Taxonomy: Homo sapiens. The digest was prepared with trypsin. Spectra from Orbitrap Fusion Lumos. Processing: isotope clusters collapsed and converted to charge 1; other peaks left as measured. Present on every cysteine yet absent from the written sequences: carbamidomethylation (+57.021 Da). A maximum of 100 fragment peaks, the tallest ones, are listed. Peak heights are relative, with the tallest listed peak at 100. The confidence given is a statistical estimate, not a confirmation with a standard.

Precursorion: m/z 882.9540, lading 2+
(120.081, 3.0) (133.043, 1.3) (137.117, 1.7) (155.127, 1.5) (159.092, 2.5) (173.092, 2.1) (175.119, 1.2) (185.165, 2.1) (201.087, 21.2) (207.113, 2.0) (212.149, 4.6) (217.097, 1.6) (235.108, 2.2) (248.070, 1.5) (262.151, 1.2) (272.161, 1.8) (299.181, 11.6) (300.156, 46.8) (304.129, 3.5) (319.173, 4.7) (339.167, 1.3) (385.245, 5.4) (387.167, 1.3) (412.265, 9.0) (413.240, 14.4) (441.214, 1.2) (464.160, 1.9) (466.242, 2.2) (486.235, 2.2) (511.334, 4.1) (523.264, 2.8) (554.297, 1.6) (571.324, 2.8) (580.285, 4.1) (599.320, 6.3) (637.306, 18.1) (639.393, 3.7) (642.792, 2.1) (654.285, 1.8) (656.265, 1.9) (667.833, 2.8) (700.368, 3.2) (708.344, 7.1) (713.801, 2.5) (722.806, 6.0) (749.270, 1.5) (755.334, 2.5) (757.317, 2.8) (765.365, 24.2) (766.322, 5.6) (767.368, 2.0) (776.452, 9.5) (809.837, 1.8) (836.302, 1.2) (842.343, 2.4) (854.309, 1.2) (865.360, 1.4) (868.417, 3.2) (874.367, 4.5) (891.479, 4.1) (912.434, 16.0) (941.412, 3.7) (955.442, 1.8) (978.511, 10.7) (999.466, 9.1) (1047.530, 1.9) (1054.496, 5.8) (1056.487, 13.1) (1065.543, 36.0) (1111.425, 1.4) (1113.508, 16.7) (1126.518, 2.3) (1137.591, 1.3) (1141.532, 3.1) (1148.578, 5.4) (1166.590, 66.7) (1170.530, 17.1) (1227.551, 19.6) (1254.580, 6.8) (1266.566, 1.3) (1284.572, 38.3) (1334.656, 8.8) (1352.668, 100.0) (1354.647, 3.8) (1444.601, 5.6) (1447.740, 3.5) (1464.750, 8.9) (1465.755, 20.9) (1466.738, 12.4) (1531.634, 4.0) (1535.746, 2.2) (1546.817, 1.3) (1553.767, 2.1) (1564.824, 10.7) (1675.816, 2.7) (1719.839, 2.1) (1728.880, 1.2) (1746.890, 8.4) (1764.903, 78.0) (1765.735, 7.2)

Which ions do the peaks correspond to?
155.127 -> y1 +K[+8.0142], 212.149 -> y2 +G, 299.181 -> y3 +S, 412.265 -> y4 +L, 511.334 -> y5 +V, 639.393 -> y6 +Q, 776.452 -> y7 +H, 891.479 -> y8 +D, 978.511 -> y9 +S, 1065.543 -> y10 +S, 1166.590 -> y11 +T, 1352.668 -> y12 +W, 1465.755 -> y13 +I, 1564.824 -> y14 +V, 201.087 -> b2 +AE, 300.156 -> b3 +V, 413.240 -> b4 +I, 599.320 -> b5 +W, 700.368 -> b6 +T, 1126.518 -> b10, 1254.580 -> b11 +Q, 1466.738 -> b13 +VL, 1553.767 -> b14 +S, 137.117 -> y1-H2O, 1047.530 -> y10-H2O, 1148.578 -> y11-H2O, 1334.656 -> y12-H2O, 667.833 -> y12-H2O++, 1447.740 -> y13-H2O, 1546.817 -> y14-H2O, 1535.746 -> b14-H2O, 173.092 -> a2, 272.161 -> a3, 385.245 -> a4, 571.324 -> a5, 1764.903 -> parent, 159.092 -> immonium W

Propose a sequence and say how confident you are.
AEVIWTSSDHQVLSGK[+8.0142]
Confidence: near certain

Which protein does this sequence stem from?
Programmed cell death 1 ligand 1 (CD274, Q9NZQ7), residues 163 to 178.

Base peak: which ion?
m/z 1352.668 is due to y12, that is, the last 12 residues (WTSSDHQVLSGK), charge 1+.

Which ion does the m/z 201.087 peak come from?
At m/z 201.087 the ion is b2, which denotes the first 2 residues (AE), charge 1+.